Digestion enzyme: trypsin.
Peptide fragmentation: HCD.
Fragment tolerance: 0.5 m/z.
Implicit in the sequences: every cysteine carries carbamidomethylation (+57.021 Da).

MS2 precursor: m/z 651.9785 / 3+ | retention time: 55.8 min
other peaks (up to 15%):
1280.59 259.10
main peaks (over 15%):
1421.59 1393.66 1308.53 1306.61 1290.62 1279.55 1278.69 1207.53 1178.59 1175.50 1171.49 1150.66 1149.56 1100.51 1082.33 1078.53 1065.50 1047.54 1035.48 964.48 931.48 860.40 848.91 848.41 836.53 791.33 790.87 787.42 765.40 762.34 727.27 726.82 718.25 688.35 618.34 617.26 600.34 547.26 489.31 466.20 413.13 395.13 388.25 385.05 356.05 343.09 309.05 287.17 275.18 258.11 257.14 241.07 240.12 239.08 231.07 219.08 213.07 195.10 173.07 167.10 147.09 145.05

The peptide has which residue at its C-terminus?
Lysine (K).

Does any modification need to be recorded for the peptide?
The answer is no.

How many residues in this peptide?
It has 17 residues.

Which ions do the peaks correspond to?
y1 at 147.09, a2 at 231.07, b2-H2O at 241.07, y2-H2O at 257.14, y2-NH3 at 258.11, y2 at 275.18, y3 at 388.25, b4-H2O at 413.13, y4 at 489.31, y5-H2O at 600.34, y5 at 618.34, y12^2 at 726.82, y13^2 at 762.34, y6 at 765.40, b7-H2O at 787.42, y14^2 at 790.87, y7 at 836.53, y15^2 at 848.41, y9-NH3 at 1035.48, b10-H2O at 1100.51, y10 at 1149.56, b11-H2O at 1171.49

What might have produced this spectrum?
EEDGAFRPSEAFETLQK - 0.99

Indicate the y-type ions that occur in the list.
y1, y2, y3, y4, y5, y6, y7, y10, y12, y13, y14 and y15.

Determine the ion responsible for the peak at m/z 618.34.
The peak at m/z 618.34 belongs to y5, i.e. the last 5 residues (ETLQK), charge 1+.

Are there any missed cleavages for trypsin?
No missed cleavages.